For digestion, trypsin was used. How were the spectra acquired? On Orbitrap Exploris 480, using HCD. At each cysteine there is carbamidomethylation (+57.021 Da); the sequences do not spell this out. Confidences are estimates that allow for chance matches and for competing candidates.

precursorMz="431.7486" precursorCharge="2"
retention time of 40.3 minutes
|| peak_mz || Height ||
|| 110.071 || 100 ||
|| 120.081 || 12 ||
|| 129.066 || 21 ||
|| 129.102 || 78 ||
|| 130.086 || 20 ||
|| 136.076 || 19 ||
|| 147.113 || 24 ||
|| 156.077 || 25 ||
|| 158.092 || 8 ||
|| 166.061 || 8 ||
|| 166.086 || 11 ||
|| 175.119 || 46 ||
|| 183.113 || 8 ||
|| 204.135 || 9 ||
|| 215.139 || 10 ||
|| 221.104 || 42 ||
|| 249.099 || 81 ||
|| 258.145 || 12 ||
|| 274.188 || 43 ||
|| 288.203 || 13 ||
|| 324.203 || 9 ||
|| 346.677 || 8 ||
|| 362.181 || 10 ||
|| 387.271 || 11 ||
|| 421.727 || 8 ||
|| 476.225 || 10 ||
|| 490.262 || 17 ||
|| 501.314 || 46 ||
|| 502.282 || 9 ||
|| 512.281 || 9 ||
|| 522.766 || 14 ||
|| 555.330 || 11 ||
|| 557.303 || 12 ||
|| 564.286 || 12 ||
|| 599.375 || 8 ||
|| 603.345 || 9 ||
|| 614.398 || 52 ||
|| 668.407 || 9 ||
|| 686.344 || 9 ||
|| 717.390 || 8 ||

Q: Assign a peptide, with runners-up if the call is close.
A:
* (-17.03)-QHLNVLR [99%]

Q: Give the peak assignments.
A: 110.071 H immonium, 158.092 y1-NH3, 175.119 y1, 221.104 a2, 249.099 b2, 288.203 y2, 362.181 b3, 387.271 y3, 476.225 b4, 501.314 y4, 614.398 y5

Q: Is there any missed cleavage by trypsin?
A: None were missed.